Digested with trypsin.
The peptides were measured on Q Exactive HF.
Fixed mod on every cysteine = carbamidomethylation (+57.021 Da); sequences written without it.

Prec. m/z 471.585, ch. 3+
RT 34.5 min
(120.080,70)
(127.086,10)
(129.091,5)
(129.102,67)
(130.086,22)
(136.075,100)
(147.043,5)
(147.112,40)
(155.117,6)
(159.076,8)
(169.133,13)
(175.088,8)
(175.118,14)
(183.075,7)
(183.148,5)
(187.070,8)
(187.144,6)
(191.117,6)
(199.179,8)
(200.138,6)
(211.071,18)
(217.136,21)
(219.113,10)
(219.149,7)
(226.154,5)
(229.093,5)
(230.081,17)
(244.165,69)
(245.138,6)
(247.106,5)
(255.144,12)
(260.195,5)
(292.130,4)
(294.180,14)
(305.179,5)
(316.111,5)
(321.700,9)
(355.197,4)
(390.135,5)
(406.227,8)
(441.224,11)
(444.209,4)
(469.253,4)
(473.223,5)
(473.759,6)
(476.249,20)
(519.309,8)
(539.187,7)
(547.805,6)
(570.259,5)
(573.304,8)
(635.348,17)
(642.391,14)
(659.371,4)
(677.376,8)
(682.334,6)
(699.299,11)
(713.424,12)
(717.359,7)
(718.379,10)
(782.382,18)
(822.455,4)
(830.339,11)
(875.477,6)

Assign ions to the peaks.
y1 +K = 147.112; y3 +SA = 305.179; y4 +T = 406.227; y5 +I = 519.309; y7 +GT = 677.376; y9²⁺ +PY = 469.253; b4 = 476.249; b5 +P = 573.304; y1-H2O = 129.102; y1-NH3 = 130.086; y2-H2O = 200.138; y7-H2O = 659.371; imm(F) = 120.080; imm(Y) = 136.075

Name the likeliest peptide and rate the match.
KEFAPYGTITSAK
Confidence in the match: 99%